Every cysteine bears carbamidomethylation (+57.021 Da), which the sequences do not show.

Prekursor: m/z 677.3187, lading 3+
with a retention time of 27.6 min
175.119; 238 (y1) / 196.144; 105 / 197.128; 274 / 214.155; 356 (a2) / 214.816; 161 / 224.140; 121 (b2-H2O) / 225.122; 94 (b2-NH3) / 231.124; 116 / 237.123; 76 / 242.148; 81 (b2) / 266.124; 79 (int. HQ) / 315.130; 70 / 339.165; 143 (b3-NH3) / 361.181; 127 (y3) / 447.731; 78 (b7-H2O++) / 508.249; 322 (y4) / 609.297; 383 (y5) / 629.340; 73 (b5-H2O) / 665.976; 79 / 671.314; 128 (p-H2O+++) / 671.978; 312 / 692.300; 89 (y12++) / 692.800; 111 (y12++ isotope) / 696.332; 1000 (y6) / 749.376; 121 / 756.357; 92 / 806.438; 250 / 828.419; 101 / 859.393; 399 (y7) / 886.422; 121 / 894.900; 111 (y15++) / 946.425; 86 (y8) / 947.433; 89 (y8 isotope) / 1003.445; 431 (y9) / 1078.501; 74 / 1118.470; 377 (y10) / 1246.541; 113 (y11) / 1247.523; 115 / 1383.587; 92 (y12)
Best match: QLNYKHQDGSYSTFGER - 0.99
PTMs: none; Chemical formula: C88H128N26O30; Theoretical neutral mass: 2028.9290 Da; Matched intensity: 71%; Cleavages seen: 12 of 16; Source protein: Pregnancy zone protein (PZP, P20742); Protein's organism: Homo sapiens; Order not fixed by the main ion series: Q1-L2, N3-K5, G15-E16

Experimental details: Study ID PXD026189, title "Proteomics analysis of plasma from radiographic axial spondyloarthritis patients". This one is from Homo sapiens. The protein sample was treated with trypsin for digestion. Instrument for these spectra: Q Exactive HF.